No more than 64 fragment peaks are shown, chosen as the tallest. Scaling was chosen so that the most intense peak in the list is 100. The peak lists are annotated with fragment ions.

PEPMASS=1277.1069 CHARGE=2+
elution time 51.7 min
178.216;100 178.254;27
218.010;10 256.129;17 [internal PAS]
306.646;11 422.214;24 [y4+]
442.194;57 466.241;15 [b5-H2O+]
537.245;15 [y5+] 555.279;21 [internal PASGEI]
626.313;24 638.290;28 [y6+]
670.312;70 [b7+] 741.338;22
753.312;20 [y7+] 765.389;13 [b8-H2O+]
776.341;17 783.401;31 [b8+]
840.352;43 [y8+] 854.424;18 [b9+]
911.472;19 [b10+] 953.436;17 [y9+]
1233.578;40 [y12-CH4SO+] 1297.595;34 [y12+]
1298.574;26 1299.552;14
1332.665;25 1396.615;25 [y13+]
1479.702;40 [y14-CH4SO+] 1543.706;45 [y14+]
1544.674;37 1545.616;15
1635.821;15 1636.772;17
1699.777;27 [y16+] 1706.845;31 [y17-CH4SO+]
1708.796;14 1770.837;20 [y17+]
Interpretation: IDPASGEIAGVFVSEQLSDTDM(ox)GAK
Chance of being right: 0.90
Modifications: oxidation on M22 | Explained intensity: 59% | Bond coverage: 13 of 24 | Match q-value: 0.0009 | From protein: Uncharacterized protein (I4F81_007518, A0ACC3C4B0) | Protein positions: 532-556 | Order taken from the database: I1-E7, S14-Q16, M22-K25

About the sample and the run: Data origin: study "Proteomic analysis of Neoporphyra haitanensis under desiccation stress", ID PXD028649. The biological material was derived from Pyropia haitanensis. The study asks how the intertidal red alga Neoporphyra haitanensis responds at the protein level to desiccation and rehydration cycling. Thalli were air-dried to set relative water contents and then rehydrated. These runs compare fully hydrated thalli with thalli dried to 5% relative water content, using label-free proteomics. Recorded for this sample: material: thalli; treatment: hydrated (control). The protein sample was treated with trypsin for digestion. Spectra were recorded on Orbitrap Fusion Lumos using HCD fragmentation.